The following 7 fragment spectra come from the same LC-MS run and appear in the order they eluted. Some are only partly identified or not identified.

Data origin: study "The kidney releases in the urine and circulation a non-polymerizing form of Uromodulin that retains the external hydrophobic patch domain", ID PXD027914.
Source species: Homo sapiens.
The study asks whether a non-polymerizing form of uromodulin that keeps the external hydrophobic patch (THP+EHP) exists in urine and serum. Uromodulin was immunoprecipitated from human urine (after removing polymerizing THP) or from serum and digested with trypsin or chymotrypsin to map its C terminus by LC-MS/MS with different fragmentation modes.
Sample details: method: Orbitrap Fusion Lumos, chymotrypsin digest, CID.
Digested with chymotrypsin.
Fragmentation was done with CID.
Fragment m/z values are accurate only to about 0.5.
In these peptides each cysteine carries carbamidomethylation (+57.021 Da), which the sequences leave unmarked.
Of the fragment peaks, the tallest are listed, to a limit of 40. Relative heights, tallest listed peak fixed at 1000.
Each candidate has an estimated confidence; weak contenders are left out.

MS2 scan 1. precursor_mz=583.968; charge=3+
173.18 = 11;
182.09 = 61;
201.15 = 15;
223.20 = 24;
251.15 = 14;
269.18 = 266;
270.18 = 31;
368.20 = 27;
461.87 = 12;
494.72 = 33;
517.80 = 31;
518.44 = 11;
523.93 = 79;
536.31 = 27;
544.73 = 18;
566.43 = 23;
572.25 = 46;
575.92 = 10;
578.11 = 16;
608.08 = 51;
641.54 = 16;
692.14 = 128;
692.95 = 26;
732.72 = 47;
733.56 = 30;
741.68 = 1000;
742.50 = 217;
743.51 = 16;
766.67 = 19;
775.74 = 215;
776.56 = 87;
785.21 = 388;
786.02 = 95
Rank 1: TVTTKNQNRGNPAVSY
Estimated confidence: good
Theoretical neutral mass: 1748.8806 Da | Source protein: IgGFc-binding protein (FCGBP, Q9Y6R7)
Assignments:
173.18 = 11 "unassigned";
182.09 = 61 "y1+";
201.15 = 15 "unassigned";
223.20 = 24 "unassigned";
251.15 = 14 "unassigned";
269.18 = 266 "y2+";
270.18 = 31 "unassigned";
368.20 = 27 "y3+";
461.87 = 12 "unassigned";
494.72 = 33 "unassigned";
517.80 = 31 "unassigned";
518.44 = 11 "unassigned";
523.93 = 79 "unassigned";
536.31 = 27 "y5+";
544.73 = 18 "unassigned";
566.43 = 23 "unassigned";
572.25 = 46 "unassigned";
575.92 = 10 "unassigned";
578.11 = 16 "unassigned";
608.08 = 51 "b11++";
641.54 = 16 "unassigned";
692.14 = 128 "b13++";
692.95 = 26 "unassigned";
732.72 = 47 "unassigned";
733.56 = 30 "unassigned";
741.68 = 1000 "b14++";
742.50 = 217 "unassigned";
743.51 = 16 "unassigned";
766.67 = 19 "unassigned";
775.74 = 215 "y14++";
776.56 = 87 "unassigned";
785.21 = 388 "b15++";
786.02 = 95 "unassigned"

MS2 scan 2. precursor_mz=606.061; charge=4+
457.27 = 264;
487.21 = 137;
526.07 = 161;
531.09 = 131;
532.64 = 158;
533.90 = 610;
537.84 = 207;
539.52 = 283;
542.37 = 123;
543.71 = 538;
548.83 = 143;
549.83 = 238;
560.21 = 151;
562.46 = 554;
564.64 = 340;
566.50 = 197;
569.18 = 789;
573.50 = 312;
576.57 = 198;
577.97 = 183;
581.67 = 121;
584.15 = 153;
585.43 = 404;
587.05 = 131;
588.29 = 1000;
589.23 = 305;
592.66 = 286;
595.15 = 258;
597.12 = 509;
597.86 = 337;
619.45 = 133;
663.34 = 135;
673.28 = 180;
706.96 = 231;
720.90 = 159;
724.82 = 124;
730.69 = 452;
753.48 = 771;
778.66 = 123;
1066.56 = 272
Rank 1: TEEPKVTQVYAENGTVLQGSTVA
Estimated confidence: tentative
Assignments:
457.27 = 264 "b4+";
487.21 = 137 "unassigned";
526.07 = 161 "unassigned";
531.09 = 131 "unassigned";
532.64 = 158 "unassigned";
533.90 = 610 "unassigned";
537.84 = 207 "unassigned";
539.52 = 283 "unassigned";
542.37 = 123 "unassigned";
543.71 = 538 "unassigned";
548.83 = 143 "unassigned";
549.83 = 238 "unassigned";
560.21 = 151 "unassigned";
562.46 = 554 "y6+";
564.64 = 340 "unassigned";
566.50 = 197 "unassigned";
569.18 = 789 "unassigned";
573.50 = 312 "unassigned";
576.57 = 198 "unassigned";
577.97 = 183 "unassigned";
581.67 = 121 "unassigned";
584.15 = 153 "unassigned";
585.43 = 404 "b5+";
587.05 = 131 "unassigned";
588.29 = 1000 "unassigned";
589.23 = 305 "unassigned";
592.66 = 286 "unassigned";
595.15 = 258 "unassigned";
597.12 = 509 "unassigned";
597.86 = 337 "unassigned";
619.45 = 133 "unassigned";
663.34 = 135 "unassigned";
673.28 = 180 "unassigned";
706.96 = 231 "unassigned";
720.90 = 159 "unassigned";
724.82 = 124 "unassigned";
730.69 = 452 "unassigned";
753.48 = 771 "unassigned";
778.66 = 123 "unassigned";
1066.56 = 272 "b20++"

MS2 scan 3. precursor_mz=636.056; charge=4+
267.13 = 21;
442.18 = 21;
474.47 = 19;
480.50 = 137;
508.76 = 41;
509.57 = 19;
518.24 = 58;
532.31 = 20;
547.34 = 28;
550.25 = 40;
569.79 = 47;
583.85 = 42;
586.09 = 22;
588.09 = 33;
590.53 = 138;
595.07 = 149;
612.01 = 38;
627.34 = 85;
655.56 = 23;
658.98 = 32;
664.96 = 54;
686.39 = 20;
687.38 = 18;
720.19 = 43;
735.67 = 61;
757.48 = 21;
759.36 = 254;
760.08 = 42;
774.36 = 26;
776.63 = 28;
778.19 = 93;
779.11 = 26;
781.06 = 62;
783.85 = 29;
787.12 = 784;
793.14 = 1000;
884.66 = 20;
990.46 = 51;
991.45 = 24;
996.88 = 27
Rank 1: TRQNGEAVKTHTN(+0.98)ISESHPN(+0.98)ATF
Estimated confidence: fair
Could also be: TRQN(+0.98)GEAVKTHTNISESHPN(+0.98)ATF, speculative
Too few site-determining ions to place the modification firmly.
Source protein: Immunoglobulin heavy constant mu (IGHM, P01871)
Assignments, taking the likeliest candidate:
267.13 = 21 "y2+";
442.18 = 21 "unassigned";
474.47 = 19 "unassigned";
480.50 = 137 "b13+++ or y13-H2O+++";
508.76 = 41 "unassigned";
509.57 = 19 "unassigned";
518.24 = 58 "unassigned";
532.31 = 20 "y5-H2O+";
547.34 = 28 "unassigned";
550.25 = 40 "y5+";
569.79 = 47 "unassigned";
583.85 = 42 "unassigned";
586.09 = 22 "unassigned";
588.09 = 33 "unassigned";
590.53 = 138 "unassigned";
595.07 = 149 "unassigned";
612.01 = 38 "b11++";
627.34 = 85 "unassigned";
655.56 = 23 "unassigned";
658.98 = 32 "unassigned";
664.96 = 54 "unassigned";
686.39 = 20 "b6+";
687.38 = 18 "unassigned";
720.19 = 43 "unassigned";
735.67 = 61 "unassigned";
757.48 = 21 "b7+";
759.36 = 254 "b21+++";
760.08 = 42 "unassigned";
774.36 = 26 "y7+";
776.63 = 28 "b14++";
778.19 = 93 "unassigned";
779.11 = 26 "unassigned";
781.06 = 62 "unassigned";
783.85 = 29 "unassigned";
787.12 = 784 "b22-H2O+++ or b22-NH3+++";
793.14 = 1000 "b22+++";
884.66 = 20 "unassigned";
990.46 = 51 "y9+";
991.45 = 24 "y9+ isotope";
996.88 = 27 "unassigned"

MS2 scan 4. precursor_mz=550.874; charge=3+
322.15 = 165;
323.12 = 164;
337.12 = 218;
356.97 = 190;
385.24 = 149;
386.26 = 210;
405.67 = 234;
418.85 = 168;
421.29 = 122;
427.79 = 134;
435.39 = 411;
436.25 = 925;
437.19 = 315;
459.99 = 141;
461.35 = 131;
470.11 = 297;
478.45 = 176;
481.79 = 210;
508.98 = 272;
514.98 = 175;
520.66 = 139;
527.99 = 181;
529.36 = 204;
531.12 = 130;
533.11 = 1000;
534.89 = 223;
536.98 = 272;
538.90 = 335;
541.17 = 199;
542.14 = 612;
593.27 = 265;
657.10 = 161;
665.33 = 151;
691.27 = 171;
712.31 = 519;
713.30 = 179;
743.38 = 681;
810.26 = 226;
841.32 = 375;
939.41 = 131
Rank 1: RCFEGCECDDRF
Estimated confidence: firm
Theoretical neutral mass: 1649.6021 Da | Source protein: IgGFc-binding protein (FCGBP, Q9Y6R7)
Assignments:
322.15 = 165 "y2+";
323.12 = 164 "unassigned";
337.12 = 218 "unassigned";
356.97 = 190 "unassigned";
385.24 = 149 "unassigned";
386.26 = 210 "unassigned";
405.67 = 234 "b6++";
418.85 = 168 "unassigned";
421.29 = 122 "y6++";
427.79 = 134 "unassigned";
435.39 = 411 "unassigned";
436.25 = 925 "a3+";
437.19 = 315 "y3+";
459.99 = 141 "unassigned";
461.35 = 131 "b7-H2O++";
470.11 = 297 "b7++";
478.45 = 176 "unassigned";
481.79 = 210 "unassigned";
508.98 = 272 "unassigned";
514.98 = 175 "unassigned";
520.66 = 139 "unassigned";
527.99 = 181 "unassigned";
529.36 = 204 "unassigned";
531.12 = 130 "unassigned";
533.11 = 1000 "unassigned";
534.89 = 223 "unassigned";
536.98 = 272 "unassigned";
538.90 = 335 "unassigned";
541.17 = 199 "b8-H2O++";
542.14 = 612 "unassigned";
593.27 = 265 "b4+";
657.10 = 161 "unassigned";
665.33 = 151 "b10++";
691.27 = 171 "unassigned";
712.31 = 519 "y5+";
713.30 = 179 "y5+ isotope";
743.38 = 681 "b11++";
810.26 = 226 "b6+";
841.32 = 375 "y6+";
939.41 = 131 "b7+"

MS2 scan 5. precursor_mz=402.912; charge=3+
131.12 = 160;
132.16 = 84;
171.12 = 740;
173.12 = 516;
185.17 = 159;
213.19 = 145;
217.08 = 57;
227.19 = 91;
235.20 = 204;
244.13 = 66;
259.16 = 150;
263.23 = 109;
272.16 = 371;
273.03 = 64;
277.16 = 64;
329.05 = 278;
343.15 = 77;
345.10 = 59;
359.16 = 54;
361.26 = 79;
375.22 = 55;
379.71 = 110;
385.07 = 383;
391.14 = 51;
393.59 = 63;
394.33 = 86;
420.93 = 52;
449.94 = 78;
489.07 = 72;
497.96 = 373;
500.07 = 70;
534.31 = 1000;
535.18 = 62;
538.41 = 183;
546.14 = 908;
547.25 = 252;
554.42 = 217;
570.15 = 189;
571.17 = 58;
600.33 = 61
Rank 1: VIEKVQHIQL
Estimated confidence: fair
Assignments:
131.12 = 160 "unassigned";
132.16 = 84 "unassigned";
171.12 = 740 "unassigned";
173.12 = 516 "unassigned";
185.17 = 159 "a2+";
213.19 = 145 "b2+";
217.08 = 57 "unassigned";
227.19 = 91 "unassigned";
235.20 = 204 "unassigned";
244.13 = 66 "unassigned";
259.16 = 150 "unassigned";
263.23 = 109 "unassigned";
272.16 = 371 "unassigned";
273.03 = 64 "unassigned";
277.16 = 64 "unassigned";
329.05 = 278 "unassigned";
343.15 = 77 "unassigned";
345.10 = 59 "unassigned";
359.16 = 54 "unassigned";
361.26 = 79 "unassigned";
375.22 = 55 "unassigned";
379.71 = 110 "unassigned";
385.07 = 383 "unassigned";
391.14 = 51 "unassigned";
393.59 = 63 "unassigned";
394.33 = 86 "unassigned";
420.93 = 52 "unassigned";
449.94 = 78 "unassigned";
489.07 = 72 "unassigned";
497.96 = 373 "y8++";
500.07 = 70 "unassigned";
534.31 = 1000 "unassigned";
535.18 = 62 "unassigned";
538.41 = 183 "b9++";
546.14 = 908 "unassigned";
547.25 = 252 "unassigned";
554.42 = 217 "y9++";
570.15 = 189 "unassigned";
571.17 = 58 "unassigned";
600.33 = 61 "unassigned"

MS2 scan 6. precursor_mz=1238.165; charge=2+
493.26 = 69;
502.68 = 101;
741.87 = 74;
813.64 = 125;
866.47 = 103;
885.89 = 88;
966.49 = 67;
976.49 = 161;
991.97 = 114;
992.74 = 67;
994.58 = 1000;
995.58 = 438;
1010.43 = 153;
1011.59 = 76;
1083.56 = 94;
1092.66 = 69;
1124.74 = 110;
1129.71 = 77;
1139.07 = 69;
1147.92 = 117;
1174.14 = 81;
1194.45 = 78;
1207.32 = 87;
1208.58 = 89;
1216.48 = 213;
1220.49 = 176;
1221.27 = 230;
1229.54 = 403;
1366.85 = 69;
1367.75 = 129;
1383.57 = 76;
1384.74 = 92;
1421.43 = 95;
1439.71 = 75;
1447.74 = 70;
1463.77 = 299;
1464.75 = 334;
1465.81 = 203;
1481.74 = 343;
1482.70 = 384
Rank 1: EALPNRVTERTVDKSTGKPTLY
Estimated confidence: good
Theoretical neutral mass: 2474.3129 Da | Source protein: Immunoglobulin mu heavy chain (P0DOX6)
Assignments:
493.26 = 69 "y4+";
502.68 = 101 "unassigned";
741.87 = 74 "unassigned";
813.64 = 125 "unassigned";
866.47 = 103 "y8+";
885.89 = 88 "unassigned";
966.49 = 67 "unassigned";
976.49 = 161 "y9-H2O+ or y17++";
991.97 = 114 "b18++";
992.74 = 67 "unassigned";
994.58 = 1000 "y9+";
995.58 = 438 "y9+ isotope";
1010.43 = 153 "b9+";
1011.59 = 76 "b9+ isotope";
1083.56 = 94 "unassigned";
1092.66 = 69 "y10-NH3+";
1124.74 = 110 "unassigned";
1129.71 = 77 "unassigned";
1139.07 = 69 "unassigned";
1147.92 = 117 "b21++";
1174.14 = 81 "y21++";
1194.45 = 78 "unassigned";
1207.32 = 87 "unassigned";
1208.58 = 89 "y11+";
1216.48 = 213 "unassigned";
1220.49 = 176 "unassigned";
1221.27 = 230 "unassigned";
1229.54 = 403 "prec-H2O++";
1366.85 = 69 "b12+";
1367.75 = 129 "unassigned";
1383.57 = 76 "unassigned";
1384.74 = 92 "unassigned";
1421.43 = 95 "unassigned";
1439.71 = 75 "unassigned";
1447.74 = 70 "y13-H2O+";
1463.77 = 299 "b13-H2O+";
1464.75 = 334 "b13-NH3+";
1465.81 = 203 "y13+";
1481.74 = 343 "b13+";
1482.70 = 384 "b13+ isotope"

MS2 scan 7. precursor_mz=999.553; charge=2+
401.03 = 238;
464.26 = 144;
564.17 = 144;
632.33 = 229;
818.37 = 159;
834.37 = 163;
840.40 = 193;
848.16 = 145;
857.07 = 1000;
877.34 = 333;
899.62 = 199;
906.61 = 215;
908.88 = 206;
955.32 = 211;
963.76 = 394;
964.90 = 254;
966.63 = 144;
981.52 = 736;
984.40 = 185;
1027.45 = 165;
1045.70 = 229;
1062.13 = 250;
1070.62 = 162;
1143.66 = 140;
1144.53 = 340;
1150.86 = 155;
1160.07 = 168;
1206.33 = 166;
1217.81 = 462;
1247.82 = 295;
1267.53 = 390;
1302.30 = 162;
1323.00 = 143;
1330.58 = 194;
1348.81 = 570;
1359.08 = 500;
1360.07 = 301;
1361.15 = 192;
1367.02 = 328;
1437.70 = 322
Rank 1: TALPVSVADGRISVAQGASKA
Estimated confidence: good
Theoretical neutral mass: 1997.0906 Da | Source protein: IgGFc-binding protein (FCGBP, Q9Y6R7)
Assignments:
401.03 = 238 "unassigned";
464.26 = 144 "b5-H2O+";
564.17 = 144 "unassigned";
632.33 = 229 "y7+";
818.37 = 159 "y9+";
834.37 = 163 "unassigned";
840.40 = 193 "unassigned";
848.16 = 145 "unassigned";
857.07 = 1000 "y18++";
877.34 = 333 "unassigned";
899.62 = 199 "unassigned";
906.61 = 215 "unassigned";
908.88 = 206 "unassigned";
955.32 = 211 "unassigned";
963.76 = 394 "unassigned";
964.90 = 254 "unassigned";
966.63 = 144 "unassigned";
981.52 = 736 "unassigned";
984.40 = 185 "unassigned";
1027.45 = 165 "unassigned";
1045.70 = 229 "unassigned";
1062.13 = 250 "unassigned";
1070.62 = 162 "unassigned";
1143.66 = 140 "unassigned";
1144.53 = 340 "y12+";
1150.86 = 155 "unassigned";
1160.07 = 168 "unassigned";
1206.33 = 166 "unassigned";
1217.81 = 462 "unassigned";
1247.82 = 295 "unassigned";
1267.53 = 390 "b13+";
1302.30 = 162 "unassigned";
1323.00 = 143 "unassigned";
1330.58 = 194 "y14+";
1348.81 = 570 "b14-H2O+";
1359.08 = 500 "unassigned";
1360.07 = 301 "unassigned";
1361.15 = 192 "unassigned";
1367.02 = 328 "unassigned";
1437.70 = 322 "b15+"